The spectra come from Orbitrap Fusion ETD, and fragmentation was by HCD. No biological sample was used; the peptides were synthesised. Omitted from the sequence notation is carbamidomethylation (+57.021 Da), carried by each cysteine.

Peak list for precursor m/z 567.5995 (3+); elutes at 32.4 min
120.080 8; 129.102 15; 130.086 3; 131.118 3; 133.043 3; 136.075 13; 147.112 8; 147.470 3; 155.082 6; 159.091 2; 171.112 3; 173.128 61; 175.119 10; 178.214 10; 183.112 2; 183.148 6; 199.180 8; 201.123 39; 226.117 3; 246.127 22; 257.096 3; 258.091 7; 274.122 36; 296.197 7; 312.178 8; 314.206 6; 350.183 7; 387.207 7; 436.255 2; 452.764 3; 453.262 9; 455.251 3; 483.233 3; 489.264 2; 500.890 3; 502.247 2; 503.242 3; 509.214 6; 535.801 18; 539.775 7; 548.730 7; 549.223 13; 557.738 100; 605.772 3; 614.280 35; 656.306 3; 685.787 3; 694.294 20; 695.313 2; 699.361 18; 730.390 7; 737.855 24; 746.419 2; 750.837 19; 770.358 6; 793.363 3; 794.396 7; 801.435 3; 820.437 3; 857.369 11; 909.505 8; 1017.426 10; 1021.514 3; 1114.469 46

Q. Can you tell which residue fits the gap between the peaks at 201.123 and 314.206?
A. The interval measures 113.083 and matches leucine or isoleucine (L/I), residue mass 113.084.

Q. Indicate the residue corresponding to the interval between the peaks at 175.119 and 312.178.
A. Taking the difference yields 137.059, in agreement with histidine (H), residue mass 137.059.

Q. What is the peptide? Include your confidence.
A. SLLCLPCSNSQEHR
P(correct): 99%

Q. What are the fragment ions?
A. [(175.119, "y1 +R"), (312.178, "y2 +H"), (656.306, "y5 +SQE"), (770.358, "y6 +N"), (509.214, "y8(2+) +CS"), (1114.469, "y9 +P"), (557.738, "y9(2+)"), (614.280, "y10(2+) +L"), (694.294, "y11(2+) +C"), (750.837, "y12(2+) +L"), (500.890, "y12(3+)"), (201.123, "b2 +SL"), (314.206, "b3 +L"), (548.730, "y9-H2O(2+)"), (549.223, "y9-NH3(2+)"), (605.772, "y10-NH3(2+)"), (685.787, "y11-NH3(2+)"), (183.112, "b2-H2O"), (296.197, "b3-H2O"), (173.128, "a2"), (246.127, "int LC-CO"), (258.091, "int PC"), (274.122, "int LC"), (387.207, "int LLC"), (133.043, "immonium C(cam)")]